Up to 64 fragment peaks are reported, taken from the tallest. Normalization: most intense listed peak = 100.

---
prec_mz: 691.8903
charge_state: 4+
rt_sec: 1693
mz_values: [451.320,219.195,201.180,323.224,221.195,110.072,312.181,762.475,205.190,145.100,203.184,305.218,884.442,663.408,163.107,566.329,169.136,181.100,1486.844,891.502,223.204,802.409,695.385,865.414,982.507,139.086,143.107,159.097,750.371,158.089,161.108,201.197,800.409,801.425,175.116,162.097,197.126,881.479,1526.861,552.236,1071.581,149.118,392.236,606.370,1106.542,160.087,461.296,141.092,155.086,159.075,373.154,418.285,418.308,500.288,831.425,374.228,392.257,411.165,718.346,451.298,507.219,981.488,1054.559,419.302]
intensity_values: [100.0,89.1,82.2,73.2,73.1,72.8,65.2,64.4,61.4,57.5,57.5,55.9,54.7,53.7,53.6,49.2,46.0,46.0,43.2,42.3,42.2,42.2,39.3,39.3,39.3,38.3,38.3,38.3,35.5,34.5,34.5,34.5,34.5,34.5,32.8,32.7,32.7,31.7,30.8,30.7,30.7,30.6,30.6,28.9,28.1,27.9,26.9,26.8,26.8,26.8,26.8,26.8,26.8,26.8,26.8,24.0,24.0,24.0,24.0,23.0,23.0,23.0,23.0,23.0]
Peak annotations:
y1+ 451.320
y3+ 695.385
b1+ 392.236
b3+ 606.370
b4+ 663.408
b5+ 762.475
b6+ 891.502
b7+ 1054.559
b8+ 1486.844
y15-NH3++ 1071.581
First choice: [+304.2054]-SLTGVEYK[+304.2054]PVSATGAEDK[+304.2054] (0.90)
Share of listed intensity explained: 18% | Cleavages seen: 9 of 17 | From protein: Glutamate--tRNA ligase (EPRS1, A0ABI7W2Q3) | Location: 950-967 | Taxon: Felis catus | Observed mass: 2763.532 Da | Order taken from the database: L2-T3, P9-A15, E16-D17

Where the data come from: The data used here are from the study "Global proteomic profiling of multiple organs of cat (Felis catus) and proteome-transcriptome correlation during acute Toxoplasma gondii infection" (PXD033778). organism=Felis catus. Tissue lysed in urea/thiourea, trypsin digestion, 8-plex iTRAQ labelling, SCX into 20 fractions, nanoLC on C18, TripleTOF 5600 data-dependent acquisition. Recorded for this sample: time: 7 days post-infection. The protein sample was treated with trypsin for digestion. Acquisition instrument: TripleTOF 5600.